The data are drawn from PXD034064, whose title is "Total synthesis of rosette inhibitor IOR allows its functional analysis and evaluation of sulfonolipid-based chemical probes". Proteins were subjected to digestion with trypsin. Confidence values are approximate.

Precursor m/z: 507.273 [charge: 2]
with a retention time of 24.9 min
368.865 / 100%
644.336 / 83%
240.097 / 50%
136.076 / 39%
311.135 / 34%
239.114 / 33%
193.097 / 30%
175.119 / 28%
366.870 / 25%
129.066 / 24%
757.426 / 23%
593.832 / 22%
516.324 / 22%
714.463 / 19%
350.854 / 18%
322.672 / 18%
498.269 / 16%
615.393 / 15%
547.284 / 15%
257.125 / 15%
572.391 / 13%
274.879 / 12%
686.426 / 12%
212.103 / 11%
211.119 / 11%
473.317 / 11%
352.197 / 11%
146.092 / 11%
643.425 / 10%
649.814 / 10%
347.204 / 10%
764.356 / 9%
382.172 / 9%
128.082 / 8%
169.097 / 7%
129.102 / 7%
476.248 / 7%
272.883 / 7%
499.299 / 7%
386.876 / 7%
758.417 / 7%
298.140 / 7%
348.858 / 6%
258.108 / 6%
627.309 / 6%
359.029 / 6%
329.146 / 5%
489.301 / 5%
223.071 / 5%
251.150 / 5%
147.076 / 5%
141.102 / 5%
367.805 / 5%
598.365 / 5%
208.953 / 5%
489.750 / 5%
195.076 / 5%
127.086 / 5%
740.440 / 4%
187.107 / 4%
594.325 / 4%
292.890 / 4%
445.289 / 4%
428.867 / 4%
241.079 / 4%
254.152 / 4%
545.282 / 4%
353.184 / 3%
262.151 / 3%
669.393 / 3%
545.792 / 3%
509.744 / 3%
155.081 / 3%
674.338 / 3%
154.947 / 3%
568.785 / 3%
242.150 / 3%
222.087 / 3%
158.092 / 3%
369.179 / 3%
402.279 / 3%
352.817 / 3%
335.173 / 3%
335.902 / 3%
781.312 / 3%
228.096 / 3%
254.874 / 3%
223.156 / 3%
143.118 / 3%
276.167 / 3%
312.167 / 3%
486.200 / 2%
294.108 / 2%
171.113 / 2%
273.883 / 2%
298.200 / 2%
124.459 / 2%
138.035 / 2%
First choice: QQLPAEATR
Confidence: firm, 99%
Next best: none close
Calculated mass: 1012.5302 Da
Backbone bonds with an ion: 7 of 8
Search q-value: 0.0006
What each peak is: 158.092 (y1-17); 175.119 (y1); 239.114 (b2-18); 240.097 (b2-17); 257.125 (b2); 276.167 (y2); 298.140 (internal PAE); 322.672 (y6^2+); 347.204 (y3); 352.197 (b3-18); 353.184 (b3-17); 369.179 (internal PAEA); 476.248 (y4); 498.269 (parent-18^2+); 547.284 (y5); 627.309 (y6-17); 644.336 (y6); 757.426 (y7)